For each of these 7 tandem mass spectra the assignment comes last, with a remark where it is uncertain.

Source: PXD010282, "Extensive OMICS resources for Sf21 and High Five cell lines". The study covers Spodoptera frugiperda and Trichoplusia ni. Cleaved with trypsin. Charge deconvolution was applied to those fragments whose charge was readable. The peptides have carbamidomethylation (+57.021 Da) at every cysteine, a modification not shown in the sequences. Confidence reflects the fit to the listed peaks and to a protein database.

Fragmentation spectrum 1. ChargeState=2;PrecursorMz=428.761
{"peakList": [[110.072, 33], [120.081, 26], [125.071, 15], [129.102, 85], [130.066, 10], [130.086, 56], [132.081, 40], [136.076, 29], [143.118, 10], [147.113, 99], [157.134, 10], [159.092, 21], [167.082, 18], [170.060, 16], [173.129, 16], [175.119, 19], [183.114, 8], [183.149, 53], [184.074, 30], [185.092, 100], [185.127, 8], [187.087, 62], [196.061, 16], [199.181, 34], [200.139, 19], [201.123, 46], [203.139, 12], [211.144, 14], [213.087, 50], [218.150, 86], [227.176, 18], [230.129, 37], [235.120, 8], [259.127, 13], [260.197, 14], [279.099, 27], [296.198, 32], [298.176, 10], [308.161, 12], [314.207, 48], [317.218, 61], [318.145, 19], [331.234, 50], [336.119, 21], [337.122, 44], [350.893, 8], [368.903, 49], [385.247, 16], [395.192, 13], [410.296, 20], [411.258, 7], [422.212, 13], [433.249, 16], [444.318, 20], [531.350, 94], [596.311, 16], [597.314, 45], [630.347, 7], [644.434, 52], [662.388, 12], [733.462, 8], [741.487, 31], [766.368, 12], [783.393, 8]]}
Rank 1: DPISLIAK [0.99]
Modifications: none; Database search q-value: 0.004
Peaks accounted for: 147.113 is y1, 218.150 is y2, 331.234 is y3, 444.318 is y4, 531.350 is y5, 644.434 is y6, 741.487 is y7, 213.087 is b2, 129.102 is y1-H2O, 130.086 is y1-NH3, 200.139 is y2-H2O, 201.123 is y2-NH3, 314.207 is y3-NH3, 308.161 is b3-H2O, 395.192 is b4-H2O, 185.092 is a2, 298.176 is a3, 157.134 is int(IA-CO), 183.149 is int(PI-CO), 185.127 is int(IA), 199.181 is int(LI-CO), 211.144 is int(PI), 227.176 is int(LI), 385.247 is int(SLIA), 411.258 is int(PISL)

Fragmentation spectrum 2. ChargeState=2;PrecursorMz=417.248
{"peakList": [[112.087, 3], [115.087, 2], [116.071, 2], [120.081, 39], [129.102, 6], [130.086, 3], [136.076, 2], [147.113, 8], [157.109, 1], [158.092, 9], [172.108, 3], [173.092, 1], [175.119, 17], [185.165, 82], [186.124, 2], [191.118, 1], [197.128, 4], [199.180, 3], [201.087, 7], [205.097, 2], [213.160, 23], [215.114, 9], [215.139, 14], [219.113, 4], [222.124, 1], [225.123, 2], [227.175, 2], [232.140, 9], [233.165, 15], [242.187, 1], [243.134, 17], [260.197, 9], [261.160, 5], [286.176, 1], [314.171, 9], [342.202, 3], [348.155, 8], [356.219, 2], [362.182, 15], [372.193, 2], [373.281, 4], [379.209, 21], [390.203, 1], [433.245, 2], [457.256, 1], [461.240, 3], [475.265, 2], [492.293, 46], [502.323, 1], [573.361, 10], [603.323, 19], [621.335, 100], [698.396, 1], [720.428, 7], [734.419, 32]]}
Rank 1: VLELFGR [0.95]
Modifications: none; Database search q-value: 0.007
Peaks accounted for: 175.119 is y1, 232.140 is y2, 379.209 is y3, 492.293 is y4, 621.335 is y5, 734.419 is y6, 213.160 is b2, 342.202 is b3, 157.109 is y1-H2O, 158.092 is y1-NH3, 215.114 is y2-NH3, 362.182 is y3-NH3, 475.265 is y4-NH3, 603.323 is y5-H2O, 185.165 is a2, 205.097 is int(FG), 215.139 is int(LE-CO), 225.123 is int(LE-H2O), 233.165 is int(LF-CO), 243.134 is int(LE), 261.160 is int(LF), 356.219 is int(LEL), 372.193 is int(ELF-H2O), 390.203 is int(ELF), 112.087 is imm. R-NH3, 120.081 is imm. F

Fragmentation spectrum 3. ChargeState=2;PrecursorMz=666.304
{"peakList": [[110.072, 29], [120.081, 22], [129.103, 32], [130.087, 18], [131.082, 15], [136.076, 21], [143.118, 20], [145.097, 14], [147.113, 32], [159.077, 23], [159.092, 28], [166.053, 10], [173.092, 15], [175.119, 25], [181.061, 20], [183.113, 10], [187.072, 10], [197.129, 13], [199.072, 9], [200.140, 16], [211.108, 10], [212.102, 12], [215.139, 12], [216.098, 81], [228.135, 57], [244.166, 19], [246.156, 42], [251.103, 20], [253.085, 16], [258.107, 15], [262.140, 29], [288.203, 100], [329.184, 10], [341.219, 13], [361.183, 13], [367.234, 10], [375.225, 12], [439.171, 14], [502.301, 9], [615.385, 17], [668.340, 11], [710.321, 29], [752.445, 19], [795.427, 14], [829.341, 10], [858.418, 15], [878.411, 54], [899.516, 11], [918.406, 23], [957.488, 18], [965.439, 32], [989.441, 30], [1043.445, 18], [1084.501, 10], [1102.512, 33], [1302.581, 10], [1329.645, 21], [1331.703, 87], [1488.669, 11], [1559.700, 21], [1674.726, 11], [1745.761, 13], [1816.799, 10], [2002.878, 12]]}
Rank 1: none found

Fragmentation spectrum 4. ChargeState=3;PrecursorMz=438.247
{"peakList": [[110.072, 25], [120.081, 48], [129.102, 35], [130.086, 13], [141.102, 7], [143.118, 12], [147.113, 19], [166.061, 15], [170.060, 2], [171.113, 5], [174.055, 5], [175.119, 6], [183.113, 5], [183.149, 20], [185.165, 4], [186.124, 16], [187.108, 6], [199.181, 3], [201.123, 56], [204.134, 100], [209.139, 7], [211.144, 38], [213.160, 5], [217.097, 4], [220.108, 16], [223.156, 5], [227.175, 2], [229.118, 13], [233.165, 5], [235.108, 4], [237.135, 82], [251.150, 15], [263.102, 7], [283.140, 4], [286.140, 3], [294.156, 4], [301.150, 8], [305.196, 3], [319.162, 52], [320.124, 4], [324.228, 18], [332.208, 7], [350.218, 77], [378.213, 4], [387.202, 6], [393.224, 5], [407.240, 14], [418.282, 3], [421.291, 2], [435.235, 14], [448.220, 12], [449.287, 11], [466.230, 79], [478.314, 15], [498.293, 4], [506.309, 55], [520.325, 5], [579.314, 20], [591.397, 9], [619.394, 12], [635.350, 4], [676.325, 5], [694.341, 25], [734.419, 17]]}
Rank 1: none found

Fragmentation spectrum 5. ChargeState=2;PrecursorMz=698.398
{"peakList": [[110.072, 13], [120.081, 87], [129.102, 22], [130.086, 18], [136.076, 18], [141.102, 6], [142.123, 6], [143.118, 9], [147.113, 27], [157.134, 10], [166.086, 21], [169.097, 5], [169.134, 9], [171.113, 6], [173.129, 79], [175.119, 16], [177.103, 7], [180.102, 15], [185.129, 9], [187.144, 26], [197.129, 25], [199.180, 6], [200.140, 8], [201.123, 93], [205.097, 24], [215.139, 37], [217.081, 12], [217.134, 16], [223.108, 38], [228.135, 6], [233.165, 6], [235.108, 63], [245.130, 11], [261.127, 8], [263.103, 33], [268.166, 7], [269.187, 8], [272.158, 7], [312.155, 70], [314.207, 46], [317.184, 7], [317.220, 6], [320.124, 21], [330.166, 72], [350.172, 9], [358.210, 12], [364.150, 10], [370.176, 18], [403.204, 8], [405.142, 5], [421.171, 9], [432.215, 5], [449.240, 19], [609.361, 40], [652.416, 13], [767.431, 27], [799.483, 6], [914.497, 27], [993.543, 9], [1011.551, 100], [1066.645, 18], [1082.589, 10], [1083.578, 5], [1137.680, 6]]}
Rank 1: none found

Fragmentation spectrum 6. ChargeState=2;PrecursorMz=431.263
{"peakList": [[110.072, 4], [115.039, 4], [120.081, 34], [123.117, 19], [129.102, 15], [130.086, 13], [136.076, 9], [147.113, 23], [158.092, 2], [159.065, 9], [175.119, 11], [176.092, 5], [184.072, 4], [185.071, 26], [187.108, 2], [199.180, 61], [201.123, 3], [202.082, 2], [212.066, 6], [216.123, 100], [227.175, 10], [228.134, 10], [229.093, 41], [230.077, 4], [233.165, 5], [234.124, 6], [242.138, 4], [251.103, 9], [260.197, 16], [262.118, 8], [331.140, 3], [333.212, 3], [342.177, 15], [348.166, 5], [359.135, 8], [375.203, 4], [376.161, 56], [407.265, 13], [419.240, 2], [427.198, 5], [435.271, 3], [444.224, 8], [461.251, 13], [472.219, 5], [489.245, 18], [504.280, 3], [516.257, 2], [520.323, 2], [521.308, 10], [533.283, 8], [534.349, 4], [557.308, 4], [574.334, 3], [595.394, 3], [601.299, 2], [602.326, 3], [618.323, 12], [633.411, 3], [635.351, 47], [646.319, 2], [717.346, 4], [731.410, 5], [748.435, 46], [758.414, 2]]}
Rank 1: ILNNFIK [0.90] or LINNFIK [0.05]
Mass alone cannot separate the I and L versions.
Modifications: none; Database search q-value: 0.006
Peaks accounted for, assuming the first: 147.113 is y1, 260.197 is y2, 407.265 is y3, 521.308 is y4, 635.351 is y5, 748.435 is y6, 227.175 is b2, 602.326 is b5, 129.102 is y1-H2O, 130.086 is y1-NH3, 504.280 is y4-NH3, 618.323 is y5-NH3, 731.410 is y6-NH3, 199.180 is a2, 574.334 is a5, 342.177 is int(LNN), 375.203 is int(NFI), 376.161 is int(NNF), 489.245 is int(LNNF), 120.081 is imm. F

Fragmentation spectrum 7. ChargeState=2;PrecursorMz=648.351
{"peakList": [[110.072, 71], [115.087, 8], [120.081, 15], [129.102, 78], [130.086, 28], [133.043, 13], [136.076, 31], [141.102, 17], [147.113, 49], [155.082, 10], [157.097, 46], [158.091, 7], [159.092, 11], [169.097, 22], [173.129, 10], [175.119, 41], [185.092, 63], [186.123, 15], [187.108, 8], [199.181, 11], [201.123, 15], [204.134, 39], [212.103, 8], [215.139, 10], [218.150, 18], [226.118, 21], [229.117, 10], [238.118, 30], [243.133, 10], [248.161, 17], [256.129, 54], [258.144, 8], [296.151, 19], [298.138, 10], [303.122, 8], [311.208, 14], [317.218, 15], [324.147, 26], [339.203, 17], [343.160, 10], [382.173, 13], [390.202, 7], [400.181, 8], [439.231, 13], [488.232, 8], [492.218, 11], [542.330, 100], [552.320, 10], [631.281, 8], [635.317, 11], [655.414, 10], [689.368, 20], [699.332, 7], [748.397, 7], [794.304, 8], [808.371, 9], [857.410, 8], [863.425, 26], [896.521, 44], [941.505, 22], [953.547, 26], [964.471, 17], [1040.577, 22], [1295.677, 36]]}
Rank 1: not identified